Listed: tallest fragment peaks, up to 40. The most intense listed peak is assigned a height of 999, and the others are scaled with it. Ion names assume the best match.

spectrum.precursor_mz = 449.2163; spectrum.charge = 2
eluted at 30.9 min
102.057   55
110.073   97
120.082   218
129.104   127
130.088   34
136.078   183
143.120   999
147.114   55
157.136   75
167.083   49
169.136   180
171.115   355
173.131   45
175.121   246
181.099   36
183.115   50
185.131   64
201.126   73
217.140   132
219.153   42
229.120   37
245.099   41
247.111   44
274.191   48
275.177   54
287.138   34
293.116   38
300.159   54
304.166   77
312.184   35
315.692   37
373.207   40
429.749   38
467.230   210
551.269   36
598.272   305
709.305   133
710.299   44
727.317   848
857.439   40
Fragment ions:
mz,ion
102.06,Imm-E
136.08,Imm-Y
143.12,a(2)
171.12,b(2)
175.12,y(1)
201.13,internal VE-CO
229.12,internal VE
287.14,y(2)-NH3
293.12,internal YE
300.16,b(3)
304.17,y(2)
467.23,y(3)
598.27,y(4)
709.31,y(5)-H2O
727.32,y(5)
Best match: AVEMYER
Probability: 99%
Modified residues: none | Chemical formula: C38H60N10O13S | Precursor error: +13.2 ppm | Neutral mass: 896.418 Da

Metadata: Experimental condition: material: bacterial cells; medium: meat simulation medium; time: exponential growth phase. Proteolysis was carried out with trypsin. Note that the data were acquired on Q Exactive HF-X with HCD fragmentation.